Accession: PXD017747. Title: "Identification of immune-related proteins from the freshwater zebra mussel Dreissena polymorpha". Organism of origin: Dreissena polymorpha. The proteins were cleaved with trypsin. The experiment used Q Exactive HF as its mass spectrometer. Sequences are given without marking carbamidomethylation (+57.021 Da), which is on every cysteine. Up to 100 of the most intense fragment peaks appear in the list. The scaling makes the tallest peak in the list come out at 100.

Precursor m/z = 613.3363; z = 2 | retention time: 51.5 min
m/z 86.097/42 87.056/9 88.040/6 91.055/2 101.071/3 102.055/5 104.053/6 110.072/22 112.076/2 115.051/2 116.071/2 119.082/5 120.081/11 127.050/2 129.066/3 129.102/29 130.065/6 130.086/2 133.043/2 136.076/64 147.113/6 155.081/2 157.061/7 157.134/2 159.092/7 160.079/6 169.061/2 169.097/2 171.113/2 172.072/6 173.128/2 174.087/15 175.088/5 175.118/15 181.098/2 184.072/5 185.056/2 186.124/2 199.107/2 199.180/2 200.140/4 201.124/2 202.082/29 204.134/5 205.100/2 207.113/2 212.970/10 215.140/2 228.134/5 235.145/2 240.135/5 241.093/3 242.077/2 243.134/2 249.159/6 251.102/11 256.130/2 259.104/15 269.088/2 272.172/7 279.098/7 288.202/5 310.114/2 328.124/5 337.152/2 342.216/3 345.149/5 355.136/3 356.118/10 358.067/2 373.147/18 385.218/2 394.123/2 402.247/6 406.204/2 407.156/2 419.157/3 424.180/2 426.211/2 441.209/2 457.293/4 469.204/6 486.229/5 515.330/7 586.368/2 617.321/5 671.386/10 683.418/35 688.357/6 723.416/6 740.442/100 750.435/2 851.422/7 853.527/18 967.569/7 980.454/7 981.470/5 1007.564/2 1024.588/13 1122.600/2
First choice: NSGNIGPALNLR - firm, 99%
Precursor error: +0.5 ppm; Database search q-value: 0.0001; Protein's organism: Dreissena polymorpha; Precursor neutral mass: 1224.658 Da
Fragment matches: 740.442 (y(7)), 86.097 (immonium L/I), 683.418 (y(6)), 202.082 (b(2)), 853.527 (y(8)), 373.147 (b(4)), 175.118 (y(1)), 174.087 (a(2)), 259.104 (b(3)), 1024.588 (y(10)), 356.118 (b(4)-NH3), 87.056 (a(1)), 515.330 (y(4)), 967.569 (y(9)), 402.247 (y(3)), 723.416 (y(7)-NH3), 172.072 (int GN), 469.204 (b(5)-NH3), 228.134 (int NI), 184.072 (b(2)-H2O), 288.202 (y(2)), 486.229 (b(5)), 345.149 (a(4)), 200.140 (int NI-CO), 241.093 (b(3)-H2O), 342.216 (y(6)++), 355.136 (b(4)-H2O), 1007.564 (y(10)-NH3), 171.113 (int IG), 155.081 (int GP), 586.368 (y(5)), 385.218 (y(3)-NH3), 185.056 (b(2)-NH3), 169.097 (int PA), 242.077 (b(3)-NH3)